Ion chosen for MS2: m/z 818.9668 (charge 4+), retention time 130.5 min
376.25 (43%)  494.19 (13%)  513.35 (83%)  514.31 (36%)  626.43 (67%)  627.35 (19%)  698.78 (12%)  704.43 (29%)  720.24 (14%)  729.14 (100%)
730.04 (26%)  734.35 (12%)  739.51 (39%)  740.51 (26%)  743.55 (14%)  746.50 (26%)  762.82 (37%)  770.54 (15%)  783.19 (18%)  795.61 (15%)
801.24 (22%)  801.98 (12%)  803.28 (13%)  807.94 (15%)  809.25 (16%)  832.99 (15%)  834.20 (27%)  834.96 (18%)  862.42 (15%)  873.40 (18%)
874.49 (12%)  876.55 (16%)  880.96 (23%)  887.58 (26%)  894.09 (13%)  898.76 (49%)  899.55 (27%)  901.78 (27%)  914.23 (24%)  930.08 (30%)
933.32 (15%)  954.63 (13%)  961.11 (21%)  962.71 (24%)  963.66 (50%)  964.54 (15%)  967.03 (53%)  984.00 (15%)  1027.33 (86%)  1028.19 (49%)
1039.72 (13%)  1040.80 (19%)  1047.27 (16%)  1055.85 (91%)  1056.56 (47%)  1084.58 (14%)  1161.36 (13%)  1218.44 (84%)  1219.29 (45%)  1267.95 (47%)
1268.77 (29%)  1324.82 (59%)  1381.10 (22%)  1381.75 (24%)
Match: (tmt)-GMEVVQLNLSRPIEEQGPLDVIIHK(tmt) - 99%
Modifications: a TMT 6/10/11-plex tag on the N-terminus and a TMT 6/10/11-plex tag on K25
Calculated mass: 3271.8368 Da
Error: +0.4 ppm
Protein match: Inositol-tetrakisphosphate 1-kinase (ITPK1, Q13572)
Protein's organism: Homo sapiens
Observed mass: 3271.838 Da
Order taken from the database: G1-Q6, L7-R11, P12-I13, E15-Q16, P18-D20
Peak annotations: 729.14 [b11^2]; 1055.85 [b17^2]; 1027.33 [b16^2]; 1218.44 [b20^2]; 513.35 [y2]; 626.43 [y3]; 898.76 [b14^2]; 1267.95 [b21^2]; 376.25 [y1]; 739.51 [y4]; 514.31 [y2 iso1]; 834.20 [b13^2]; 1381.10 [b23^2]; 627.35 [y3 iso1]; 873.40 [b6]; 874.49 [b6 iso1]

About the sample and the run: Sample source (organism): Homo sapiens. Recorded for this sample: fraction: 17. enzyme=trypsin. The measurements used Orbitrap Fusion Lumos as the mass spectrometer and CID for fragmentation. Low-resolution MS/MS; allow 0.5 m/z on fragment masses.